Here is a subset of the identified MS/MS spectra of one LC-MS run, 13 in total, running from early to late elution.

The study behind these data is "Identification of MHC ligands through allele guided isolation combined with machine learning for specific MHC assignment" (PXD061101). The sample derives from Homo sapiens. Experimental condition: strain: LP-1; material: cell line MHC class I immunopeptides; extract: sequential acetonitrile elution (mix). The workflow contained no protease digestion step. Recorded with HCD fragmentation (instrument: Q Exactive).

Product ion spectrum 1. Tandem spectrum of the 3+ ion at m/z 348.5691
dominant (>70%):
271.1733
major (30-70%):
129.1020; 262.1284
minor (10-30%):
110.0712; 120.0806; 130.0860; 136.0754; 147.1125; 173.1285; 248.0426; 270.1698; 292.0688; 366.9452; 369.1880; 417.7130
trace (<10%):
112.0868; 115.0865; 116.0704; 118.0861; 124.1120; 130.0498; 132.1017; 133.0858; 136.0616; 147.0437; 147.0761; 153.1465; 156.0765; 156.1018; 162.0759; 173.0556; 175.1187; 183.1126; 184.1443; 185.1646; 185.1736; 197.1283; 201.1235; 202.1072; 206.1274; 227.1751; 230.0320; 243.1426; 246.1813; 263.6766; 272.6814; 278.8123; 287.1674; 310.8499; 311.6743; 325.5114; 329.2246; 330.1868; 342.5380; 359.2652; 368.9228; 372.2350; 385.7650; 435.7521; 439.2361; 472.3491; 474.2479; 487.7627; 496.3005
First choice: RSKTVILVK
ID confidence: 90%
Assigned peaks: 112.0868 -> imm(R-17), 129.1020 -> y1-18, 130.0860 -> y1-17, 147.1125 -> y1, 246.1813 -> y2, 359.2652 -> y3, 372.2350 -> b3, 472.3491 -> y4

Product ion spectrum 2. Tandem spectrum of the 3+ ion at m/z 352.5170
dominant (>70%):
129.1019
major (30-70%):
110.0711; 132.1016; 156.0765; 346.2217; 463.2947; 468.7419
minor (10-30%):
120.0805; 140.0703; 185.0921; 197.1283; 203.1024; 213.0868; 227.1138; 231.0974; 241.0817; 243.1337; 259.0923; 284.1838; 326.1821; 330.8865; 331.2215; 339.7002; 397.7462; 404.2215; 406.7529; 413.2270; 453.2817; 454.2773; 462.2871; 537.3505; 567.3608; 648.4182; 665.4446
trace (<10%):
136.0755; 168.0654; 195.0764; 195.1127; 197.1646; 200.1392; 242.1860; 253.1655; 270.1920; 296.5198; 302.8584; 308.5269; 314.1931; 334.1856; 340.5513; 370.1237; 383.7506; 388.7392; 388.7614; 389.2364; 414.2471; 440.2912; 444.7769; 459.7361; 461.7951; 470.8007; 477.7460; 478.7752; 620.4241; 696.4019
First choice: TEEELKVAH
ID confidence: 99%
Assigned peaks: 110.0711 -> imm(H), 156.0765 -> y1, 203.1024 -> a2, 213.0868 -> b2-18, 227.1138 -> y2, 231.0974 -> b2, 284.1838 -> y5^2, 326.1821 -> y3, 339.7002 -> y6-18^2, 404.2215 -> y7-18^2, 413.2270 -> y7^2, 454.2773 -> y4, 468.7419 -> y8-18^2, 477.7460 -> y8^2, 567.3608 -> y5, 696.4019 -> y6

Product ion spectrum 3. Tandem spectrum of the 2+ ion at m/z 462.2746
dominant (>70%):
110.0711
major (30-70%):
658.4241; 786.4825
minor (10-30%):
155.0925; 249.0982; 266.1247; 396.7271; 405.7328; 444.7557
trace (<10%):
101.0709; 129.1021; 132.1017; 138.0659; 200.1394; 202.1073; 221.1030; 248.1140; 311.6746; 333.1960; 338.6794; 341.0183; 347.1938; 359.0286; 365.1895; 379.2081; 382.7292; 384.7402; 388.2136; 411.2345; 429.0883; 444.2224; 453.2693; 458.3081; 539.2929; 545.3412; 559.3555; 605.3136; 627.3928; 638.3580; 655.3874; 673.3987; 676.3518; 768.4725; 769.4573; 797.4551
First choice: HQVTRAVL
ID confidence: 99%
Assigned peaks: 101.0709 -> imm(Q), 110.0711 -> imm(H), 132.1017 -> y1, 248.1140 -> b2-18, 249.0982 -> b2-17, 266.1247 -> b2, 311.6746 -> b5^2, 338.6794 -> b6-17^2, 347.1938 -> b6^2, 365.1895 -> b3, 384.7402 -> y7-18^2, 388.2136 -> b7-17^2, 396.7271 -> b7^2, 453.2693 -> p-18^2, 458.3081 -> y4, 559.3555 -> y5, 605.3136 -> b5-17, 658.4241 -> y6, 676.3518 -> b6-17, 768.4725 -> y7-18, 769.4573 -> y7-17, 786.4825 -> y7

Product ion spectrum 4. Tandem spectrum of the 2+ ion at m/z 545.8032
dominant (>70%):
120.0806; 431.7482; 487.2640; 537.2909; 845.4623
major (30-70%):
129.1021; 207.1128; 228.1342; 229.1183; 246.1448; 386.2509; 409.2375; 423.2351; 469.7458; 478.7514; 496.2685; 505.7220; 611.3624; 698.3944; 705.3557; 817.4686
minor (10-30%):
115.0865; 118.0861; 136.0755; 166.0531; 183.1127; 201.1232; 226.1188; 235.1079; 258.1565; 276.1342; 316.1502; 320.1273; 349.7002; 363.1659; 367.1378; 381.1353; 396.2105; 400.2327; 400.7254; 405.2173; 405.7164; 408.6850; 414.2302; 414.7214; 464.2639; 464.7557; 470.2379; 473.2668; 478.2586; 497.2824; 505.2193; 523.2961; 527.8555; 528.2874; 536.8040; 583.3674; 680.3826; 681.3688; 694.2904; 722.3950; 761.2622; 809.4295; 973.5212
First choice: RTKPQSFQV
ID confidence: 99%
Assigned peaks: 118.0861 -> y1, 120.0806 -> imm(F), 207.1128 -> int SF-28, 226.1188 -> int PQ, 228.1342 -> y2-18, 229.1183 -> y2-17, 235.1079 -> int SF, 246.1448 -> y2, 258.1565 -> b2, 276.1342 -> int FQ, 349.7002 -> b6^2, 363.1659 -> int QSF, 386.2509 -> b3, 414.2302 -> b7-18^2, 414.7214 -> b7-17^2, 423.2351 -> b7^2, 478.2586 -> b8-18^2, 478.7514 -> b8-17^2, 487.2640 -> b8^2, 536.8040 -> p-18^2, 537.2909 -> p-17^2, 583.3674 -> a5, 611.3624 -> b5, 680.3826 -> b6-18, 681.3688 -> b6-17, 698.3944 -> b6, 705.3557 -> y6, 817.4686 -> a7, 845.4623 -> b7, 973.5212 -> b8

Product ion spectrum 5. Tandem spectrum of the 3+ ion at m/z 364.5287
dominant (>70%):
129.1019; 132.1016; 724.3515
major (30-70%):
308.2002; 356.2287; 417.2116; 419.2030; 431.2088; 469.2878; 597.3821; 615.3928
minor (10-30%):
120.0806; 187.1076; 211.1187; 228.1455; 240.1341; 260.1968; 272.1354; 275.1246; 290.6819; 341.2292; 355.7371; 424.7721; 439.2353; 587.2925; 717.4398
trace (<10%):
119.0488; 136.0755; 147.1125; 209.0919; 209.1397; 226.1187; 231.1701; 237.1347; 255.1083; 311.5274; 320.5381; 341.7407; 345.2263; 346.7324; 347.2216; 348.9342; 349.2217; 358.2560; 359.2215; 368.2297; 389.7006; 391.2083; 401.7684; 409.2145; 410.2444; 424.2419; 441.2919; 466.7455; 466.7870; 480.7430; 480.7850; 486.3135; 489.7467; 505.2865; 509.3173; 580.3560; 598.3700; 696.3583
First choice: DRFPAHHVI
ID confidence: 99%
Assigned peaks: 120.0806 -> imm(F), 132.1016 -> y1, 231.1701 -> y2, 255.1083 -> b2-17, 272.1354 -> b2, 368.2297 -> y3, 391.2083 -> a3, 419.2030 -> b3, 431.2088 -> b7^2, 480.7430 -> b8^2, 505.2865 -> y4, 587.2925 -> b5, 696.3583 -> a6, 724.3515 -> b6

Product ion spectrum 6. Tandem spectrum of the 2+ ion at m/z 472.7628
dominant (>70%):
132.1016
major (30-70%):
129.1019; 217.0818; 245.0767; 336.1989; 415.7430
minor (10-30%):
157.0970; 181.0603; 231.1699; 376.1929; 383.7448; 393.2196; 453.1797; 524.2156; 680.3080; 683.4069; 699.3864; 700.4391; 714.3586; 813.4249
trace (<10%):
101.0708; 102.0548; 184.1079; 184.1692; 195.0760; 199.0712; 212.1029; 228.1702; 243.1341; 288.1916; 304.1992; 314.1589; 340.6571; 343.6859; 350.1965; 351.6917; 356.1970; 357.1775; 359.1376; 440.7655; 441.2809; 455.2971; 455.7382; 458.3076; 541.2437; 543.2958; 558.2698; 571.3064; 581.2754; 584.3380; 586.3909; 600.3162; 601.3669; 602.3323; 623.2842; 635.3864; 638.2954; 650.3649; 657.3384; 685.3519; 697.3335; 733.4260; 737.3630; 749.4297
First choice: NPM[+15.9949]KAVGVL
ID confidence: 99%
Assigned peaks: 132.1016 -> y1, 184.1079 -> a2, 195.0760 -> b2-17, 212.1029 -> b2, 231.1699 -> y2, 288.1916 -> y3, 359.1376 -> b3, 383.7448 -> y8-64^2, 415.7430 -> y8^2, 440.7655 -> p-64^2, 541.2437 -> b5-17, 543.2958 -> int PM[+15.9949]KAV, 558.2698 -> b5, 586.3909 -> y6, 600.3162 -> int PM[+15.9949]KAVG, 650.3649 -> b7-64, 657.3384 -> b6, 697.3335 -> b7-17, 714.3586 -> b7, 733.4260 -> y7, 749.4297 -> b8-64, 813.4249 -> b8

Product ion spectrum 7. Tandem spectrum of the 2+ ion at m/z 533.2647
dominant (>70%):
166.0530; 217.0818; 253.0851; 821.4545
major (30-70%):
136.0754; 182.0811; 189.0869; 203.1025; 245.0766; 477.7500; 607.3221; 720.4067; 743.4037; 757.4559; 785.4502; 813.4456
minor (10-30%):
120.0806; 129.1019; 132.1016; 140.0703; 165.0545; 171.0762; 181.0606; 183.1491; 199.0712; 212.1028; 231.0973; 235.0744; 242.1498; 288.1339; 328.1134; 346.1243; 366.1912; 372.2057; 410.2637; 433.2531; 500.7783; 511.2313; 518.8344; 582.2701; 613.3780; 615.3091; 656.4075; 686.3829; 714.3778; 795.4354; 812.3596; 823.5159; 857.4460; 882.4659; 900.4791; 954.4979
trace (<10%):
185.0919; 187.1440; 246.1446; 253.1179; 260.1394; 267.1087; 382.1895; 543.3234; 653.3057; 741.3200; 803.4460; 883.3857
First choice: DETIRVVSM[+15.9949]
ID confidence: 99%
Assigned peaks: 166.0530 -> y1, 189.0869 -> y2-64, 203.1025 -> int ET-28, 217.0818 -> a2, 231.0973 -> int ET, 235.0744 -> y2-18, 245.0766 -> b2, 253.0851 -> y2, 328.1134 -> b3-18, 346.1243 -> b3, 543.3234 -> y5-64, 607.3221 -> y5, 615.3091 -> b5, 656.4075 -> y6-64, 686.3829 -> a6, 714.3778 -> b6, 720.4067 -> y6, 757.4559 -> y7-64, 785.4502 -> a7, 795.4354 -> b7-18, 803.4460 -> y7-18, 813.4456 -> b7, 821.4545 -> y7, 882.4659 -> b8-18, 900.4791 -> b8

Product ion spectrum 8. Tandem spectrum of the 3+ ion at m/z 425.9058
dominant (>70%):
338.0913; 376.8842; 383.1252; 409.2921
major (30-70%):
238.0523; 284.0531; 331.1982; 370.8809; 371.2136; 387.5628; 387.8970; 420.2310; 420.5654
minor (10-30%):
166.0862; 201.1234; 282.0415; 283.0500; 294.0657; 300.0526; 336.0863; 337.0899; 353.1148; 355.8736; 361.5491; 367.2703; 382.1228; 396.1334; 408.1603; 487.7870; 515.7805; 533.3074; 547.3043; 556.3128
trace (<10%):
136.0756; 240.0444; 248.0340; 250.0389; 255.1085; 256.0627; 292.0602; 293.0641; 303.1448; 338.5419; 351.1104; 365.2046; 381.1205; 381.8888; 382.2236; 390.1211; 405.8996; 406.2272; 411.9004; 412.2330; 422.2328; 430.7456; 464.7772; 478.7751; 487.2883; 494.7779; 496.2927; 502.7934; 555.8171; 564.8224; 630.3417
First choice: DRYLRRLHF
ID confidence: 90%
Assigned peaks: 136.0756 -> imm(Y), 166.0862 -> y1, 255.1085 -> b2-17, 303.1448 -> y2, 387.5628 -> y8^3, 387.8970 -> y8^3+i, 420.2310 -> p-17^3, 420.5654 -> p-17^3+i, 422.2328 -> b6-17^2, 430.7456 -> b6^2, 478.7751 -> b7-17^2, 487.2883 -> b7^2, 487.7870 -> b7^2+i, 502.7934 -> y7^2, 547.3043 -> b8-17^2, 555.8171 -> b8^2

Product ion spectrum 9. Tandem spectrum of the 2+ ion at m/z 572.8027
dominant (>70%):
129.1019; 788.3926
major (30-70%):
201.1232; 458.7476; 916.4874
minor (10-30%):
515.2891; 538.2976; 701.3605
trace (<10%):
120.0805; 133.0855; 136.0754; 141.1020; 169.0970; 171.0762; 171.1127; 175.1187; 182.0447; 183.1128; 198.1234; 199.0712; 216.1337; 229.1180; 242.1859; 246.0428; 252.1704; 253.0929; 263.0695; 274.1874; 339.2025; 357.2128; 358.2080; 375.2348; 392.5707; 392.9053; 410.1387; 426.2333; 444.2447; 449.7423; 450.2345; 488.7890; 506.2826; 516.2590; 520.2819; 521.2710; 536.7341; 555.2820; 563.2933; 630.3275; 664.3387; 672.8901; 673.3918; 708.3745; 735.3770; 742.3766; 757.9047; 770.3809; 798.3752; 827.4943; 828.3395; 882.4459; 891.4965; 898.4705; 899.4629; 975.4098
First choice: DIKSYYTVR
ID confidence: 99%
Assigned peaks: 136.0754 -> imm(Y), 175.1187 -> y1, 198.1234 -> int KS-18, 201.1232 -> a2, 216.1337 -> int KS, 229.1180 -> b2, 242.1859 -> int IK, 274.1874 -> y2, 339.2025 -> b3-18, 357.2128 -> b3, 358.2080 -> y3-17, 375.2348 -> y3, 426.2333 -> b4-18, 444.2447 -> b4, 449.7423 -> y7-18^2, 450.2345 -> y7-17^2, 458.7476 -> y7^2, 506.2826 -> y8-18^2, 515.2891 -> y8^2, 520.2819 -> y4-18, 521.2710 -> y4-17, 538.2976 -> y4, 701.3605 -> y5, 788.3926 -> y6, 898.4705 -> y7-18, 899.4629 -> y7-17, 916.4874 -> y7
Likely also present: DM[+15.9949]FATPQYR (2+), giving 263.0695 -> b2, 410.1387 -> b3, 563.2933 -> y4, 664.3387 -> y5, 735.3770 -> y6, 882.4459 -> y7

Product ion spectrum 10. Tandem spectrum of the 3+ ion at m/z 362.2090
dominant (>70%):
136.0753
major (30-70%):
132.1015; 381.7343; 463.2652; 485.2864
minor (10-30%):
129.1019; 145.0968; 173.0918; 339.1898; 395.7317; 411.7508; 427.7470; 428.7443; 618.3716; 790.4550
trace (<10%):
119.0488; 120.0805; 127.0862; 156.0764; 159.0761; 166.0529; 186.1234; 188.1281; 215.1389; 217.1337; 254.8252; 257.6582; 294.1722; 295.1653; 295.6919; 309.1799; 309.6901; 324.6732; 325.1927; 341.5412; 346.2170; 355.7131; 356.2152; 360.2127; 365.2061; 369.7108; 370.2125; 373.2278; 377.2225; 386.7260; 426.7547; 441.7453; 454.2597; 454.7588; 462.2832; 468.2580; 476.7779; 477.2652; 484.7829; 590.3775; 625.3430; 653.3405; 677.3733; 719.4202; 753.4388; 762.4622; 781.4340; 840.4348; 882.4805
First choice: ATKGRYIYL
ID confidence: 98%
Assigned peaks: 132.1015 -> y1, 136.0753 -> imm(Y), 145.0968 -> a2, 173.0918 -> b2, 257.6582 -> b5^2, 295.1653 -> y2, 339.1898 -> b6^2, 386.7260 -> b7-18^2, 395.7317 -> b7^2, 468.2580 -> b8-18^2, 477.2652 -> b8^2, 677.3733 -> b6, 762.4622 -> a7, 790.4550 -> b7

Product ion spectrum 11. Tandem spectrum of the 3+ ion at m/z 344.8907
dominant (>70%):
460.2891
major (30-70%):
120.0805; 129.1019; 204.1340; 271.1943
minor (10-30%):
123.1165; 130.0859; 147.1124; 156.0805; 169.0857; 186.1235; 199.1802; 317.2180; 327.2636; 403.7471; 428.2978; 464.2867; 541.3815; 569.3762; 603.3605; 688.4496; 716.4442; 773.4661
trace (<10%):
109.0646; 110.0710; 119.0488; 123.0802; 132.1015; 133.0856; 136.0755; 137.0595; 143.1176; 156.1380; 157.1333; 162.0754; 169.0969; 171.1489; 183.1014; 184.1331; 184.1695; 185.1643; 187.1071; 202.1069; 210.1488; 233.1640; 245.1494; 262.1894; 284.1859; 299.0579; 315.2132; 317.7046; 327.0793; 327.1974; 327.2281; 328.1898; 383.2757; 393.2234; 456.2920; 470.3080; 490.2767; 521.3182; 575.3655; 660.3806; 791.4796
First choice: IIRSVFLGK
ID confidence: 99%
Assigned peaks: 120.0805 -> imm(F), 129.1019 -> y1-18, 130.0859 -> y1-17, 147.1124 -> y1, 186.1235 -> y2-18, 187.1071 -> y2-17, 199.1802 -> a2, 204.1340 -> y2, 317.2180 -> y3, 383.2757 -> b3, 403.7471 -> y7^2, 456.2920 -> int IRSV, 460.2891 -> y8^2, 464.2867 -> y4, 470.3080 -> b4, 490.2767 -> int RSVF, 541.3815 -> a5, 569.3762 -> b5, 688.4496 -> a6, 716.4442 -> b6

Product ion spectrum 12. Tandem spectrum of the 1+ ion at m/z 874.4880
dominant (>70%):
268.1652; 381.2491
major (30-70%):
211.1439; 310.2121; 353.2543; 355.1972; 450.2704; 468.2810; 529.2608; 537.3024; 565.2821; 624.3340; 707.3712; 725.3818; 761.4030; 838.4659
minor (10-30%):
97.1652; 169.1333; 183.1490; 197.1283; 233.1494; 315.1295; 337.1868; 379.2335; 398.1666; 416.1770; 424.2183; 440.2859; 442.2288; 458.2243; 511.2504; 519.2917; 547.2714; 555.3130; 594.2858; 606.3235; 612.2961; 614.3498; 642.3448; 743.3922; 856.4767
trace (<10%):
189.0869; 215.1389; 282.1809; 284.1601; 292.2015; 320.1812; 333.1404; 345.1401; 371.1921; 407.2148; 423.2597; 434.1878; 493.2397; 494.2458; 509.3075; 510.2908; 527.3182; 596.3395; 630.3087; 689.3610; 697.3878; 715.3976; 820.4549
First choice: LPVASSSTL
ID confidence: 99%
Assigned peaks: 169.1333 -> int PV-28, 183.1490 -> a2, 189.0869 -> int ST, 197.1283 -> int PV, 211.1439 -> b2, 215.1389 -> y2-18, 233.1494 -> y2, 268.1652 -> int PVA, 310.2121 -> b3, 320.1812 -> y3, 333.1404 -> int ASSS, 353.2543 -> a4, 355.1972 -> int PVAS, 381.2491 -> b4, 407.2148 -> y4, 440.2859 -> a5, 442.2288 -> int PVASS, 450.2704 -> b5-18, 468.2810 -> b5, 494.2458 -> y5, 527.3182 -> a6, 529.2608 -> int PVASSS, 537.3024 -> b6-18, 547.2714 -> y6-18, 555.3130 -> b6, 565.2821 -> y6, 614.3498 -> a7, 624.3340 -> b7-18, 642.3448 -> b7, 715.3976 -> a8, 725.3818 -> b8-18, 743.3922 -> b8, 761.4030 -> y8, 856.4767 -> p-18

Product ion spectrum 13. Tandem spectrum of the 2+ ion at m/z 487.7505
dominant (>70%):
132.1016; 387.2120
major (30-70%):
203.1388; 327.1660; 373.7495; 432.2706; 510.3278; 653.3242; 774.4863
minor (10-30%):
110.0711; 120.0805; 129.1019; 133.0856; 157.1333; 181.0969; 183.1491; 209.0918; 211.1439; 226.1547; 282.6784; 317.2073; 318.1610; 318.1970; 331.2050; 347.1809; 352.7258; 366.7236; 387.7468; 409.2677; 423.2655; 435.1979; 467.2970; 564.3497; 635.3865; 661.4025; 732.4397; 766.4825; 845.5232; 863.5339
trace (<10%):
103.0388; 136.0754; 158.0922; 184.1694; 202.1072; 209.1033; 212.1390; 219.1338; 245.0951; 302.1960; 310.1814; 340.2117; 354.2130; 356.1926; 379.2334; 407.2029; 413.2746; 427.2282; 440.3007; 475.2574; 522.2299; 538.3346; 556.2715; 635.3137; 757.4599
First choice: [-17.0265]-QPIPEAHSL
ID confidence: 99%
Assigned peaks: 110.0711 -> imm(H), 132.1016 -> y1, 181.0969 -> a2, 209.0918 -> b2, 219.1338 -> y2, 318.1610 -> y6-18^2, 327.1660 -> y6^2, 356.1926 -> y3, 427.2282 -> y4, 435.1979 -> int PEAH, 522.2299 -> int PEAHS, 556.2715 -> y5, 635.3137 -> y6-18, 653.3242 -> y6